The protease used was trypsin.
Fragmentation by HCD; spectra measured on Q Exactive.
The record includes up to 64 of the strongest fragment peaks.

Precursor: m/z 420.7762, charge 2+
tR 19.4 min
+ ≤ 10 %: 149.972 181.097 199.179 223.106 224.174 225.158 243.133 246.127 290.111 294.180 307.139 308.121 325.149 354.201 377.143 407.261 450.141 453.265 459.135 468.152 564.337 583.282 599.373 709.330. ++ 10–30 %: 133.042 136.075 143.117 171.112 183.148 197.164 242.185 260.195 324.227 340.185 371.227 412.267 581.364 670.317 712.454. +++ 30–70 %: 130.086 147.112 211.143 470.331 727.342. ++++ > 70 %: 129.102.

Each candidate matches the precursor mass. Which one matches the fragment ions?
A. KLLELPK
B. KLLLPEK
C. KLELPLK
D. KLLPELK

Answer C: KLELPLK.

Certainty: 85%
Peak labels: 129.102 [y1-H2O] | 130.086 [y1-NH3] | 147.112 [y1] | 224.174 [b2-H2O] | 225.158 [b2-NH3] | 242.185 [b2] | 260.195 [y2] | 324.227 [int. LPL] | 340.185 [int. ELP] | 354.201 [b3-NH3] | 371.227 [b3] | 412.267 [parent-NH3(2+)] | 470.331 [y4] | 564.337 [b5-NH3] | 581.364 [b5] | 599.373 [y5] | 712.454 [y6]